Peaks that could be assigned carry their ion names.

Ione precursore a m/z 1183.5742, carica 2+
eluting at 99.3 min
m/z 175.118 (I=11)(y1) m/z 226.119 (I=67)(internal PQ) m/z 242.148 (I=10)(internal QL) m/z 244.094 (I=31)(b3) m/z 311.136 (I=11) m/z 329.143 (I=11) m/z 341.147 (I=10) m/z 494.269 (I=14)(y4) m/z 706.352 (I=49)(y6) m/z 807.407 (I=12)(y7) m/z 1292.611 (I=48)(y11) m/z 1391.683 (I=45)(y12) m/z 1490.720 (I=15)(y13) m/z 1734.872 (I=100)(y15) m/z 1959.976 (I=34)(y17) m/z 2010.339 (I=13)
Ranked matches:
* DAGYPQPFVVDEQLTPDATFR (prob. 0.99)
Molecular formula: C107H156N26O35
Precursor error: +4.7 ppm
Share of listed intensity explained: 91%
Bond coverage: 10 of 20
Observed mass: 2365.134 Da
Order not shown by the fragments: D1-G3, P5-Q6, P7-F8, D11-L14, P16-D17, A18-F20

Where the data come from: The specimen is from Microbacterium sp. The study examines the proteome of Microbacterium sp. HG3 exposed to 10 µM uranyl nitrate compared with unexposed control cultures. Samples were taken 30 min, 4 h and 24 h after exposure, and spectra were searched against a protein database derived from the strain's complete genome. Digestion: trypsin. Analysis was carried out on Q Exactive HF.